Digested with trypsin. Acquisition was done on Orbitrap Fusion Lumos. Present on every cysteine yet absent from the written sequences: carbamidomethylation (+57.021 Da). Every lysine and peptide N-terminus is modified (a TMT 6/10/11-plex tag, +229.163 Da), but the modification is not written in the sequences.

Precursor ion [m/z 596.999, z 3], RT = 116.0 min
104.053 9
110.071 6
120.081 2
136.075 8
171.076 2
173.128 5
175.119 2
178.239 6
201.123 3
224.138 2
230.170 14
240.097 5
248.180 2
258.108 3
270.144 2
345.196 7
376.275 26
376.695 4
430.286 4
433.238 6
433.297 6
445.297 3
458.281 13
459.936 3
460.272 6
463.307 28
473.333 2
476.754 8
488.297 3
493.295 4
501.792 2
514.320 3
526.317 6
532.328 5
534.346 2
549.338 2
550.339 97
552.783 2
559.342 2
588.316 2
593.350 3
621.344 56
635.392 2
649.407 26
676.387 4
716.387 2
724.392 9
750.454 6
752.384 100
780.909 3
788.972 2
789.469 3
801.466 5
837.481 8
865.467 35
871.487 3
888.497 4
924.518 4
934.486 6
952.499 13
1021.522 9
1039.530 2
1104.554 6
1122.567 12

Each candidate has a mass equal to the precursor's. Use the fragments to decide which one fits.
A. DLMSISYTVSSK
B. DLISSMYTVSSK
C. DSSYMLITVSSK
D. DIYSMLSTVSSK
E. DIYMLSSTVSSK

Best fit: E

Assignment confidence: 99%
Peak labels:
| m/z | ion |
|---|---|
| 752.384 | b4 |
| 550.339 | y3 |
| 621.344 | b3 |
| 865.467 | b5 |
| 463.307 | y2 |
| 376.275 | y1 |
| 649.407 | y4 |
| 230.170 | whole tag |
| 458.281 | b2 |
| 952.499 | b6 |
| 1122.567 | b8-H2O |
| 724.392 | a4 |
| 1021.522 | b7-H2O |
| 104.053 | M immonium |
| 837.481 | y6 |
| 136.075 | Y immonium |
| 345.196 | b1 |
| 750.454 | y5 |
| 934.486 | b6-H2O |
| 173.128 | int(LS-CO) |
| 532.328 | y3-H2O |
| 924.518 | y7 |
| 430.286 | a2 |
| 593.350 | a3 |
| 201.123 | int(LS) |
| 445.297 | y2-H2O |
| 1039.530 | b7 |